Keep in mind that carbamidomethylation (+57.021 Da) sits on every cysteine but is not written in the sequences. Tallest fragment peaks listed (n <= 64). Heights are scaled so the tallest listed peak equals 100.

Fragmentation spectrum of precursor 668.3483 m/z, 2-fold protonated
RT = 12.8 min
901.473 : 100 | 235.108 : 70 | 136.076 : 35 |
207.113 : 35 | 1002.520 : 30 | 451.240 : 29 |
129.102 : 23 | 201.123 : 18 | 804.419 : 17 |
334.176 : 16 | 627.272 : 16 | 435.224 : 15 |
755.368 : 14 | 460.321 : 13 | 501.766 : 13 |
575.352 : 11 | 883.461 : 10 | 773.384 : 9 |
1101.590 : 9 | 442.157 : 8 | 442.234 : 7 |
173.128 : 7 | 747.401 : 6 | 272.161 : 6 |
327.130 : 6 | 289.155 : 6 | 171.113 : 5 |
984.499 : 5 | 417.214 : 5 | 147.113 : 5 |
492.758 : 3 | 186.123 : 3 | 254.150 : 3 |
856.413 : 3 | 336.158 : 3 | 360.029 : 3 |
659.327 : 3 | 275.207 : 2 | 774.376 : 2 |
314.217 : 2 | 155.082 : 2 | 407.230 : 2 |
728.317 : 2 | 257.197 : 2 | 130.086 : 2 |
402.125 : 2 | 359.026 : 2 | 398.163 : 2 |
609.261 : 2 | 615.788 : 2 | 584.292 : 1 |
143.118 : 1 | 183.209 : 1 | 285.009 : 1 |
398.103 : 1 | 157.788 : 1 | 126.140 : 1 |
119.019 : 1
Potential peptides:
1. YAVTPGGDDGKKK (prob. 99%)
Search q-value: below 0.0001 | Neutral mass: 1334.682 Da | Residues the ladder does not order: Y1-A2, G7-D8, G10-K11
Labelled peaks: 129.10 = y1-H2O, 130.09 = y1-NH3, 136.08 = Y immonium, 143.12 = internal-AV-CO, 147.11 = y1, 155.08 = internal-PG, 171.11 = internal-AV, 173.13 = internal-VT-CO, 186.12 = internal-GK, 201.12 = internal-VT, 207.11 = a2, 235.11 = b2, 254.15 = internal-AVT-H2O, 257.20 = y2-H2O, 272.16 = internal-AVT, 275.21 = y2, 314.22 = internal-GKK, 327.13 = internal-PGGD, 334.18 = b3, 407.23 = a4, 417.21 = b4-H2O, 435.22 = b4, 442.16 = internal-PGGDD, 442.23 = y9-H2O 2+, 451.24 = y9 2+, 460.32 = y4, 492.76 = y10-H2O 2+, 501.77 = y10 2+, 575.35 = y5, 747.40 = y7, 804.42 = y8, 883.46 = y9-H2O, 901.47 = y9, 1002.52 = y10, 1101.59 = y11

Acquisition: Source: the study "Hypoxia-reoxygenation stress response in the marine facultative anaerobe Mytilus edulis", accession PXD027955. Source organism: Mytilus edulis. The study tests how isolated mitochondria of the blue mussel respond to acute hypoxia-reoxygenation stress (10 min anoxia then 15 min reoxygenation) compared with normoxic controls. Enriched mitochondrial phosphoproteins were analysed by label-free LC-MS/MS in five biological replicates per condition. Sample details: material: digestive gland mitochondria; extract: phosphoprotein enrichment; treatment: normoxic control. Cleavage enzyme: trypsin. MS used: Q Exactive.